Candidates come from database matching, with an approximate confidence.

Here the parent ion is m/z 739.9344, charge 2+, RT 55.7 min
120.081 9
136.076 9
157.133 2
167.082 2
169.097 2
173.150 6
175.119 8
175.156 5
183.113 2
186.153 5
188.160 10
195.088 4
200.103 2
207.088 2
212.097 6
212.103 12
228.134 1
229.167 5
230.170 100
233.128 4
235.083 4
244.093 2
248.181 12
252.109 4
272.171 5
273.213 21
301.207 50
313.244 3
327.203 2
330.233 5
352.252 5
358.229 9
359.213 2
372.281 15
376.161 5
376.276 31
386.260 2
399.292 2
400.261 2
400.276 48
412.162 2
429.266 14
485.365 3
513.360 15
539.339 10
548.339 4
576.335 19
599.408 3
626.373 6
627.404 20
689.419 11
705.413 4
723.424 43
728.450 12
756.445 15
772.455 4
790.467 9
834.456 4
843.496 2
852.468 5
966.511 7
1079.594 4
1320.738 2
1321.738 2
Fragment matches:
376.276: y1 +K(+229.16)
539.339: y2 +Y
626.373: y3 +S
723.424: y4 +P
852.468: y5 +E
966.511: y6 +N
1079.594: y7 +I
301.207: b1 +(+229.16)-A
400.276: b2 +V
513.360: b3 +I
627.404: b4 +N
756.445: b5 +E
705.413: y4-18
834.456: y5-18
273.213: a1
372.281: a2
485.365: a3
599.408: a4
728.450: a5
228.134: internal-IN
244.093: internal-NE
327.203: internal-VIN
136.076: imm(Y)
230.170: intact tag
Interpretation: (+229.16)-AVINEPSYK(+229.16) - 0.99
Chemical formula: C62[13C]8H113N13[15N]2O19
Precursor mass error: -0.3 ppm
Cleavages seen: 8 of 8
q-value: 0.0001
Protein match: UDP-glucuronosyltransferase 2A3 (Ugt2a3, Q8BWQ1)
Location: 431-439
Taxon: Mus musculus
Neutral mass: 1477.854 Da
Residues whose order the peaks leave open: none

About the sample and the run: In terms of species, the sample is from Mus musculus. The sample: material: liver. Digestion protease: trypsin. Instrument used: Q Exactive HF.